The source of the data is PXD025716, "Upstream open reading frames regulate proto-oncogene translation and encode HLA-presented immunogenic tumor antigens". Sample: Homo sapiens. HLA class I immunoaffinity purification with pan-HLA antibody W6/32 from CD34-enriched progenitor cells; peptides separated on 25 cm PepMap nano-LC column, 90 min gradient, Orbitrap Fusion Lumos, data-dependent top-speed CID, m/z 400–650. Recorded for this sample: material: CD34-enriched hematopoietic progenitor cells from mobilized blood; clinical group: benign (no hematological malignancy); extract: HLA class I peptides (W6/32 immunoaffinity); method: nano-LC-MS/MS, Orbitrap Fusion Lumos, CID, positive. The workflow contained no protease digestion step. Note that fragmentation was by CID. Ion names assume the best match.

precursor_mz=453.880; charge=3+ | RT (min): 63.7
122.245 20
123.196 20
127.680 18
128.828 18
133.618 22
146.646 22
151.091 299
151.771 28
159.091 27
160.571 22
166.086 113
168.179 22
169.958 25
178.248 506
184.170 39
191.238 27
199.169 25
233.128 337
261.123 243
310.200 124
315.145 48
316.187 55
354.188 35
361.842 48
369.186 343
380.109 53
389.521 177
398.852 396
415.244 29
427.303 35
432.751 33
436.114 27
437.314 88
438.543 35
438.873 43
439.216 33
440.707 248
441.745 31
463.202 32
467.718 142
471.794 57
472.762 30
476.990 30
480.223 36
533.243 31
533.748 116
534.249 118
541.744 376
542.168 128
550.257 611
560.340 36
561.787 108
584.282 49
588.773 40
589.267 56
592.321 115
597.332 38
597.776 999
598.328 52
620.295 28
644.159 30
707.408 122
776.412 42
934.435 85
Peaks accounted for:
y_1	166.086
y_3	480.223
y_8++	550.257
b_2	261.123
b_7++	440.707
b_8++	533.748
b_9++	597.776
y_8-NH3++	541.744
b_9-H2O++	588.773
b_9-NH3++	589.267
a_2	233.128
int(WQ)	315.145
int(PFTHH)	620.295
imm W	159.091
b_8++ M+1	534.249
Peptide candidates:
  PYPFTHHWQF [0.90]
PTMs: none
Calculated mass: 1358.6196 Da
Matched intensity: 47%
Bonds covered: 4 of 9
From protein: U3 small nucleolar RNA-associated protein 14 homolog A (UTP14A, Q9BVJ6)